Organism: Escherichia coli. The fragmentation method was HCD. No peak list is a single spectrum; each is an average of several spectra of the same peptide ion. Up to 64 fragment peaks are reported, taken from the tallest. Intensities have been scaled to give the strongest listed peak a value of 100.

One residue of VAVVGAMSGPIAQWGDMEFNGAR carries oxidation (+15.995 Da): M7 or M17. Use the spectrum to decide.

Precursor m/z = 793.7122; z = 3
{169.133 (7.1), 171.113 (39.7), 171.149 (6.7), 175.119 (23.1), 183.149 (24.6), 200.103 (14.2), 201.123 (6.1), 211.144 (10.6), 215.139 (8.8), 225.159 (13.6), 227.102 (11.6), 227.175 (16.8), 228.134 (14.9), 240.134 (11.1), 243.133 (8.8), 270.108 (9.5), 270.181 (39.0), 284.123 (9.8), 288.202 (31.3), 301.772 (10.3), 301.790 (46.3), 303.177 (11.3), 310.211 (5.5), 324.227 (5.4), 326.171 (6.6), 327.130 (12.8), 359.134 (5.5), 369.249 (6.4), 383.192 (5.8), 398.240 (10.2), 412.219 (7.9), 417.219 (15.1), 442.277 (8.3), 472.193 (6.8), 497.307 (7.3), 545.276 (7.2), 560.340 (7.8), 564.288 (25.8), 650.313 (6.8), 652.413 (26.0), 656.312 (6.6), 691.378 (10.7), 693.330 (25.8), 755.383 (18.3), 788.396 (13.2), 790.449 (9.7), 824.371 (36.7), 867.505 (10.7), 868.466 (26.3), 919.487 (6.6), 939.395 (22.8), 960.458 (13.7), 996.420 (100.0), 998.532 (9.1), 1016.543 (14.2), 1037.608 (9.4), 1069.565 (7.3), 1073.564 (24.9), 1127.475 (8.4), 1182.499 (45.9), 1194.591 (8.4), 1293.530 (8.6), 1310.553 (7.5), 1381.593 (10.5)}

y8 at 939.395, y9 at 996.420 and y10 at 1182.499 can be matched with the modification on M7, but not with it on M17. The modification sits at M7, so the peptide is VAVVGAM[Oxidation]SGPIAQWGDMEFNGAR.

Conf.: near certain
What each peak is:
171.113 → b2
175.119 → y1
183.149 → int. PI-CO
200.103 → int. AQ
211.144 → int. PI
228.134 → int. VGA
270.181 → b3
303.177 → y3
359.134 → int. WGD
369.249 → b4
417.219 → y4
497.307 → b6
564.288 → y5
693.330 → y6
788.396 → b9
824.371 → y7
939.395 → y8
996.420 → y9
998.532 → b11
1069.565 → b12
1182.499 → y10
1293.530 → y11-NH3
1310.553 → y11
1381.593 → y12